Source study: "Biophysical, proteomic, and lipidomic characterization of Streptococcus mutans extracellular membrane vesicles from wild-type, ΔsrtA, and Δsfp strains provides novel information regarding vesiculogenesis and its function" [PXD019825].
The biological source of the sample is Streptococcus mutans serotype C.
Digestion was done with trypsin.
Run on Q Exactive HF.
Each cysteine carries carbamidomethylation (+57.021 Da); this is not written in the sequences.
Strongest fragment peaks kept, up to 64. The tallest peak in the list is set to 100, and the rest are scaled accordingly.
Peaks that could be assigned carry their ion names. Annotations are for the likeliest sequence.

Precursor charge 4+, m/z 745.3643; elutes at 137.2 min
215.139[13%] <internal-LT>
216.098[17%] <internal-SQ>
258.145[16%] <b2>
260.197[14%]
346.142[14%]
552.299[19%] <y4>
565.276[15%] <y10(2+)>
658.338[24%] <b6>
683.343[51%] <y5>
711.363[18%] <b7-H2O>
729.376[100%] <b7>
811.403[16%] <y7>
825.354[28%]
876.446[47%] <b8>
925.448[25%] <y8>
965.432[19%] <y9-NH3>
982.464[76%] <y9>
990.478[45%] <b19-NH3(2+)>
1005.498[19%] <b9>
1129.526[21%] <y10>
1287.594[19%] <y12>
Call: KEDLTAAFESASQEALSAFGNGAMYLEK
Assignment confidence: 0.90
Modifications: none; Elemental formula: C130H200N32O46S; Theoretical neutral mass: 2977.4015 Da; Bond coverage: 12 of 27; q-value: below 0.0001; Order taken from the database: K1-E2, D3-A6, S10-L16, S17-A18, G22-A23, Y25-K28